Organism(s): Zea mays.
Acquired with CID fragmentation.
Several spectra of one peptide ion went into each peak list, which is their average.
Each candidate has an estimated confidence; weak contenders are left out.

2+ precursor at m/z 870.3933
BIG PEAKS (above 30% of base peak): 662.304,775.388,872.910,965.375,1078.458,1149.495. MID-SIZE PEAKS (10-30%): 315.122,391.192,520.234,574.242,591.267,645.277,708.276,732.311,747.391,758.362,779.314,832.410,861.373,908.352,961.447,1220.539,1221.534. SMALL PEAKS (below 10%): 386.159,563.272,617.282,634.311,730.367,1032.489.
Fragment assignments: {"y6": 708.276, "y7": 779.314, "y8": 908.352, "y9": 965.375, "y10": 1078.458, "y11": 1149.495, "y12": 1220.539, "y14^2+": 732.311, "b3": 391.192, "b4": 520.234, "b5": 591.267, "b6": 662.304, "b7": 775.388, "b8": 832.410, "b9": 961.447, "b10": 1032.489, "b5-NH3": 574.242, "b6-NH3": 645.277, "b7-NH3": 758.362, "a5": 563.272, "a6": 634.311, "a7": 747.391, "prec-H2O^2+": 861.373, "internal NEA": 315.122, "internal NEAA": 386.159, "y12 isotope": 1221.534}
Proposed sequence: YLNEAALGEAN(+0.98)EDAMK (confident, 99%)
Molecular formula: C73H114N18O29S; Monoisotopic mass: 1738.7720 Da; Backbone bonds with an ion: 9 of 15; From protein: Ribulose bisphosphate carboxylase/oxygenase activase, chloroplastic (RCA1, Q9ZT00); Residues: 412-427; Organism: Zea mays